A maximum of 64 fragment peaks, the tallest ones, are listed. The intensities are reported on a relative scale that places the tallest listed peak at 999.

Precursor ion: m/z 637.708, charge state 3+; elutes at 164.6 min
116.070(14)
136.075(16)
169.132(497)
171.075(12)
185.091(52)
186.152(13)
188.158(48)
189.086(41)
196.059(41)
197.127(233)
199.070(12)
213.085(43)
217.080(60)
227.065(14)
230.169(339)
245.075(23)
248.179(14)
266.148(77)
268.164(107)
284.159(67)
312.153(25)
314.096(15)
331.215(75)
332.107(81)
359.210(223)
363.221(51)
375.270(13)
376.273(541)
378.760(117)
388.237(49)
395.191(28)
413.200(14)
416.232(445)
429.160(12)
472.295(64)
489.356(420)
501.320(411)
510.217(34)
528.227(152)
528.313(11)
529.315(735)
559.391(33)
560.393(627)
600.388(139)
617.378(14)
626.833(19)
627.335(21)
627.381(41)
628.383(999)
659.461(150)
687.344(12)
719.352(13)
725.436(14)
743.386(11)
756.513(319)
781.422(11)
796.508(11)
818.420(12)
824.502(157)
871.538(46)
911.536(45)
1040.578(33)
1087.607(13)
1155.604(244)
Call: (tmt)-EGLVPVSEDPVAIK(tmt)
Chance of being right: 0.99
Modifications: a TMT 6/10/11-plex tag on the N-terminus and a TMT 6/10/11-plex tag on K14
Formula: C81[13C]8H149N17[15N]2O26
Share of listed intensity explained: 93%
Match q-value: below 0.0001
Observed mass: 1910.102 Da
Fragment annotation:
376.273: y1
489.356: y2
560.393: y3
659.461: y4
756.513: y5
378.760: y5 2+
871.538: y6
1087.607: y8
359.210: b1
416.232: b2
529.315: b3
628.383: b4
725.436: b5
824.502: b6
911.536: b7
1040.578: b8
1155.604: b9
331.215: a1
388.237: a2
501.320: a3
600.388: a4
796.508: a6
169.132: int VP-CO
185.091: int DP-CO
189.086: int SE-CO
197.127: int VP
199.070: int SE-H2O
213.085: int DP
217.080: int SE
227.065: int ED-H2O
245.075: int ED
266.148: int PVS-H2O
268.164: int PVA
284.159: int PVS
312.153: int DPV
314.096: int SED-H2O
332.107: int SED
413.200: int PVSE
429.160: int SEDP
528.227: int PVSED
230.169: tag ion

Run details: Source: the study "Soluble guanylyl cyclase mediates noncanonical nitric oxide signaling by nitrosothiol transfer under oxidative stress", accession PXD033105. Organisms in this study: Mus musculus and Rattus norvegicus. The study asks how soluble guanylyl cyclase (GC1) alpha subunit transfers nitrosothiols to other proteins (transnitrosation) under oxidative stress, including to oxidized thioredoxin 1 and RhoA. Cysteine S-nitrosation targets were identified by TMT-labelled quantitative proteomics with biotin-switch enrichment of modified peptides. Cleavage enzyme: trypsin. Source instrument: Q Exactive HF.